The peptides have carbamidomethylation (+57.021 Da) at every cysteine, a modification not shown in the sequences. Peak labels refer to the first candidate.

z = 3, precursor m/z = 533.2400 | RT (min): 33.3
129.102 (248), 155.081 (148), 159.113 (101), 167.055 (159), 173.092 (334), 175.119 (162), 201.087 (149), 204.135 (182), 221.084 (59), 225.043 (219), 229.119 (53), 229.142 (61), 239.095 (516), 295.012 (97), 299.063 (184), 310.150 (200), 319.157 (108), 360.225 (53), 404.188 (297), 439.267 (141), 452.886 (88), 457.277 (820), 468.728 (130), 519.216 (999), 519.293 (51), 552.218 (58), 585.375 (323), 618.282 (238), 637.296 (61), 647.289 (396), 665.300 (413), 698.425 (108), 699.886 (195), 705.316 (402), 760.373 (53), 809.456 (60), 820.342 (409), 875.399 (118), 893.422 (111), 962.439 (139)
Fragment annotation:
175.119  y1 +R
404.188  y3 +ND
519.216  y4 +D
618.282  y5 +V
705.316  y6 +S
820.342  y7 +D
552.218  b5
665.300  b6 +I
893.422  b8 +ID
239.095  b4-H2O²⁺
647.289  b6-H2O
760.373  b7-H2O
875.399  b8-H2O
962.439  b9-H2O
229.119  internal ID
Suggested sequence: ENNHGIIDSVDNDR
How sure: highly likely, 90%
Other contenders: none
Molecular formula: C63H100N22O27
Share of listed intensity explained: 50%
Protein: Fanconi anemia group M protein (FANCM, Q8IYD8)
Taxon: Homo sapiens
Residues the ladder does not order: E1-G5, N12-D13

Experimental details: Sample from Homo sapiens. Peptides were generated by digestion with trypsin. Fragmentation used: HCD.